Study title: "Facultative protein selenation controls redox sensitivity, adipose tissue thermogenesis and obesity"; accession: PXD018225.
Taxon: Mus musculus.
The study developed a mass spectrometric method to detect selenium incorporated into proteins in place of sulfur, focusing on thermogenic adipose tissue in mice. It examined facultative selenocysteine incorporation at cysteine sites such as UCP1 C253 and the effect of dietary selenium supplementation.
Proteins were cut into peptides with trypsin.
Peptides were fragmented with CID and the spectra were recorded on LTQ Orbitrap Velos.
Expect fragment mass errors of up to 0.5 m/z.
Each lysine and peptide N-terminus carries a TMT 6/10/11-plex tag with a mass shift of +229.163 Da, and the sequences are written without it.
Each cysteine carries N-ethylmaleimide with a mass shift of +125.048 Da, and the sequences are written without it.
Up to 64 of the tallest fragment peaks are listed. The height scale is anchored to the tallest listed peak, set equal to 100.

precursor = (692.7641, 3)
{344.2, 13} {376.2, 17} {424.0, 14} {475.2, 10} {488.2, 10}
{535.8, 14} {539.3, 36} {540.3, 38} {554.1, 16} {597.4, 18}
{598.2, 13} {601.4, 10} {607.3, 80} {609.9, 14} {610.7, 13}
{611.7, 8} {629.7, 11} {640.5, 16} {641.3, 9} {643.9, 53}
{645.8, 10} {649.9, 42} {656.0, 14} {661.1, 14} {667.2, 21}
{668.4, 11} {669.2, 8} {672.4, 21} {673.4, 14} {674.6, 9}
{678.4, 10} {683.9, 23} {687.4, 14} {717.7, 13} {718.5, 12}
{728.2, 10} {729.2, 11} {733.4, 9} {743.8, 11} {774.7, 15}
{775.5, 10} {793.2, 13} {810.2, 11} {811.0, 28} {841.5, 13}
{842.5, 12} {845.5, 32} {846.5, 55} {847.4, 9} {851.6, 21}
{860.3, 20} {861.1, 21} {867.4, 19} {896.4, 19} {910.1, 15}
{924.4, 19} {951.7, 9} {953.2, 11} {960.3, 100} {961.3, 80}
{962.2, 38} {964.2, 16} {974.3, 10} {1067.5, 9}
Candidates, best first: {"NIASEIIMEIKK": "99%"}
Modified residues: only the fixed ones
Elemental formula: C85[13C]12H169N18[15N]3O25S
Share of listed intensity explained: 13%
Protein: Endothelin-converting enzyme 1 (Ece1, Q4PZA2)
Residues: 461-472
Taxon: Mus musculus
Observed mass: 2075.270 Da
Order taken from the database: I2-E5, I6-E9
Peaks accounted for: 344.2 b1 | 376.2 y1 | 597.4 b4-H2O | 667.2 y7 2+ | 672.4 b10 2+ | 733.4 y2 | 846.5 y3 | 847.4 y3 13C